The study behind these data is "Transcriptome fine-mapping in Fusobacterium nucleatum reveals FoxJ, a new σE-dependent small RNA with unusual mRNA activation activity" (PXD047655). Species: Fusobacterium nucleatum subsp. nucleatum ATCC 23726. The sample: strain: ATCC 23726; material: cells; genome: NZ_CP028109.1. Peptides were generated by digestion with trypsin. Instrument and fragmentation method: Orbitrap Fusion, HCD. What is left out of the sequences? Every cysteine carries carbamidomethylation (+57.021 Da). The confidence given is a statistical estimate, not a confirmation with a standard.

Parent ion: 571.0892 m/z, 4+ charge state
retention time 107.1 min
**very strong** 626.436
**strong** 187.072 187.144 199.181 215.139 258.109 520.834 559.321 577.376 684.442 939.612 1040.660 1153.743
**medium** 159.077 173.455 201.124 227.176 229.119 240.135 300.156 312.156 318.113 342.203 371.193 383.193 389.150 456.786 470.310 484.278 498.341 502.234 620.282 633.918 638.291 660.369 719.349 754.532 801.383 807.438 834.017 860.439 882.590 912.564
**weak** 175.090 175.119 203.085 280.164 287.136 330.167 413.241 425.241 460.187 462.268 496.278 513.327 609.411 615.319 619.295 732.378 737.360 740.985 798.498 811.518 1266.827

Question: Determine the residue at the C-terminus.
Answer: Lysine, symbol K.

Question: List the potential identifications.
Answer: LIDAAMADLTIITGQKPLLRK
Confidence in the match: firm, 99%

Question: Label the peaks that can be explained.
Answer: 159.077 internal TG, 175.090 internal AM-28, 187.072 internal DA, 187.144 internal LT-28, 199.181 a2, 201.124 internal ID-28, 203.085 internal AM, 215.139 internal LT, 227.176 b2, 229.119 internal ID, 258.109 internal DAA, 287.136 internal TGQ, 300.156 internal IDA, 312.156 internal DLT-18, 318.113 internal MAD, 330.167 internal DLT, 342.203 b3, 371.193 internal IDAA, 389.150 internal DAAM, 413.241 b4, 470.310 y8(2+), 484.278 b5, 520.834 y9(2+), 577.376 y10(2+), 609.411 y5-17, 615.319 b6, 626.436 y5, 633.918 y11(2+), 684.442 y12(2+), 740.985 y13(2+), 754.532 y6, 798.498 y14(2+), 801.383 b8, 834.017 y15(2+), 882.590 y7, 939.612 y8, 1040.660 y9, 1153.743 y10, 1266.827 y11

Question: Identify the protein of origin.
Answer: Large ribosomal subunit protein uL5 (rplE, Q8RIG8), residues 53 to 73.

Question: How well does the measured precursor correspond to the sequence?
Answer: Since the calculated m/z is 571.0883, the error works out to +1.7 ppm.

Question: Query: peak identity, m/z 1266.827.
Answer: m/z: 1266.827 | Ion: y11 | Description: the last 11 residues (IITGQKPLLRK), charge 1+